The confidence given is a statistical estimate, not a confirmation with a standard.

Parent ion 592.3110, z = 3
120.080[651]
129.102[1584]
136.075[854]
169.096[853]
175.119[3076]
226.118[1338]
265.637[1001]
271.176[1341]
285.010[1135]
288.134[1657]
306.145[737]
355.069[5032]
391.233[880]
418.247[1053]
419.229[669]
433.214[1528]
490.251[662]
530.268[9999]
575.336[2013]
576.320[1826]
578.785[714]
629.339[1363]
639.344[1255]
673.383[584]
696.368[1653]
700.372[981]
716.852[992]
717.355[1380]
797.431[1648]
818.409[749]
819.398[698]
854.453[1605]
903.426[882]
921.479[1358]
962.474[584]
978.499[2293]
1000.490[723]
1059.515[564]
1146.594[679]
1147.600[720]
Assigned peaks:
m/z 175.12: y1 +R
m/z 433.21: y5
m/z 530.27: y6 +P
m/z 265.64: y6(2+)
m/z 629.34: y7 +V
m/z 700.37: y8 +A
m/z 797.43: y9 +P
m/z 854.45: y10 +G
m/z 639.34: b6
m/z 696.37: b7 +G
m/z 921.48: b9 +PQ
m/z 978.50: b10 +G
m/z 1146.59: b12 +PA
m/z 169.10: b2-NH3
m/z 226.12: internal PQ
m/z 1147.60: b12+i
Suggested sequence: KGPQEVGPQGPAVPSGGGR (high, 99%)
Modified residues: none | Chemical formula: C75H123N25O25 | Theoretical neutral mass: 1773.9122 Da | Precursor mass error: -0.6 ppm | Share of listed intensity explained: 53% | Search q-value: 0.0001 | Protein match: Chromosome transmission fidelity protein 18 homolog (CHTF18, Q8WVB6) | Taxon: Homo sapiens | Measured neutral mass: 1773.911 Da

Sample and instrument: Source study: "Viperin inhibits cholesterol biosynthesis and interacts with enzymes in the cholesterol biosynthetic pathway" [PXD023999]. Species of origin: Homo sapiens. The study asks how the antiviral protein viperin affects cholesterol biosynthesis and which proteins it binds. FLAG-tagged viperin or empty vector was expressed in HEK293T cells, and anti-FLAG immunoprecipitates were analysed by label-free proteomics in triplicate to define the viperin interactome. The sample: strain: HEK293T; material: cells; genotype: 3x-FLAG empty vector; treatment: anti-FLAG pull-down; extract: anti-FLAG immunoprecipitation. Enzyme: trypsin. Instrument used: Orbitrap Fusion. Fragmentation used: HCD.